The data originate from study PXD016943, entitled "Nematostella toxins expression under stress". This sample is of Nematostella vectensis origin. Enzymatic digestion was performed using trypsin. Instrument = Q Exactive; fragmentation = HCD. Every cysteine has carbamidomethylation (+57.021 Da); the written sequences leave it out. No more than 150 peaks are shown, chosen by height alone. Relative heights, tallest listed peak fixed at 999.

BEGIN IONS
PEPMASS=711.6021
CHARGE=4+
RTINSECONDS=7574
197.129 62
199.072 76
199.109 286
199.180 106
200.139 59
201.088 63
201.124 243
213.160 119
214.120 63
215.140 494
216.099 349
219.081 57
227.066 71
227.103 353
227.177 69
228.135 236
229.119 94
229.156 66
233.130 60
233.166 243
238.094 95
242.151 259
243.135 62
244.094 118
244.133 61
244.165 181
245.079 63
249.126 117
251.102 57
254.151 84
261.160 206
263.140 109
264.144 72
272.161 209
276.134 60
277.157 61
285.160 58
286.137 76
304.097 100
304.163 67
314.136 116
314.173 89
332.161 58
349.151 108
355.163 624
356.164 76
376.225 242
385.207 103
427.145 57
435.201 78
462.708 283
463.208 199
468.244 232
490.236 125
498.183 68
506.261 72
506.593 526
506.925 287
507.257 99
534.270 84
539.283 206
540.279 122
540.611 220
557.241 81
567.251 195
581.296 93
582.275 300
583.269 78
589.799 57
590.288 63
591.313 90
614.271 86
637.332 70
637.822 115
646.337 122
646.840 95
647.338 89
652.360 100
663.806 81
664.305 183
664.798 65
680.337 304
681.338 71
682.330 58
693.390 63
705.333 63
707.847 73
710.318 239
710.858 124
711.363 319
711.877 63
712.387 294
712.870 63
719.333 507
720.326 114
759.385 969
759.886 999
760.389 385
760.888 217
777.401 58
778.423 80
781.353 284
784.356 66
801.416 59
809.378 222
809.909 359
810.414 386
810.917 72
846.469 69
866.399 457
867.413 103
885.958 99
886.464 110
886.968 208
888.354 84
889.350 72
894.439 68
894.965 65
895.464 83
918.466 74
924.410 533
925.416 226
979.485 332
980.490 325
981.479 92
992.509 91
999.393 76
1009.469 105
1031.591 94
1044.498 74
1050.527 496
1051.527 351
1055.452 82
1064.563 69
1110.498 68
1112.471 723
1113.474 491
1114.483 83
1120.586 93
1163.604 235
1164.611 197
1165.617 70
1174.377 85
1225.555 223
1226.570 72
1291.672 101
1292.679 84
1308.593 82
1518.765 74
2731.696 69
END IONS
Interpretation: LSDHGGIEDMGLTPEQLALFHFMER (high)
Modified residues: none | Chemical formula: C125H191N33O39S2 | Mass error: +13.2 ppm | Explained intensity: 69% | Bonds covered: 18 of 24 | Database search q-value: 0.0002 | Protein match: Uncharacterized protein (NEMVEDRAFT_v1g202784, A7RVK8) | Position in protein: 399-423 | Taxon: Nematostella vectensis | Order not shown by the fragments: L1-S2, D3-G6, P14-E15, E24-R25
Labelled peaks: 759.886 y12²⁺ 13C | 759.385 y12²⁺ | 1112.471 b11 | 355.163 int(PEQ) | 924.410 b9 | 506.593 y12³⁺ | 719.333 y5 | 1050.527 y8 | 215.140 int(LT) | 1113.474 b11 13C | 866.399 y6 | 810.414 y13²⁺ 13C | 760.389 y12²⁺ 13C2 | 809.909 y13²⁺ | 227.103 int(PE) | 1051.527 y8 13C | 979.485 y7 | 980.490 y7 13C | 680.337 b7 | 582.275 y4 | 506.925 y12³⁺ 13C | 199.109 int(TP) | 462.708 b9²⁺ | 242.151 int(QL) | 201.124 b2 | 233.166 int(LF-CO) | 228.135 int(GGI) | 1163.604 y9 | 468.244 int(PEQL) | 925.416 b9 13C | 1225.555 b12 | 809.378 b8 | 540.611 y13³⁺ 13C | 760.888 y12²⁺ 13C3 | 272.161 int(GLT) | 886.968 y15-H2O²⁺ 13C2 | 539.283 int(PEQLA) | 261.160 int(LF) | 463.208 b9²⁺ 13C | 1164.611 y9 13C | 567.251 b6 | 540.279 y13³⁺ | 646.337 y10²⁺ | 637.822 y10-NH3²⁺ | 886.464 y15-H2O²⁺ 13C | 1291.672 y10 | 304.097 int(DMG) | 507.257 y12³⁺ 13C2 | 885.958 y15-H2O²⁺ | 646.840 y10²⁺ 13C | 647.338 y10²⁺ 13C2 | 1292.679 y10 13C | 254.151 int(GLT-H2O) | 895.464 y15²⁺ 13C | 1114.483 b11 13C2 | 1055.452 b10 | 1308.593 b13-H2O | 663.806 b13²⁺ | 435.201 y3 | 356.164 int(PEQ) 13C | 810.917 y13²⁺ 13C2 | 227.066 int(ED-H2O) | 681.338 b7 13C | 1165.617 y9 13C2 | 637.332 y10-H2O²⁺ | 304.163 y2 | 894.965 y15²⁺ | 245.079 int(ED) | 243.135 int(IE) | 197.129 int(LT-H2O)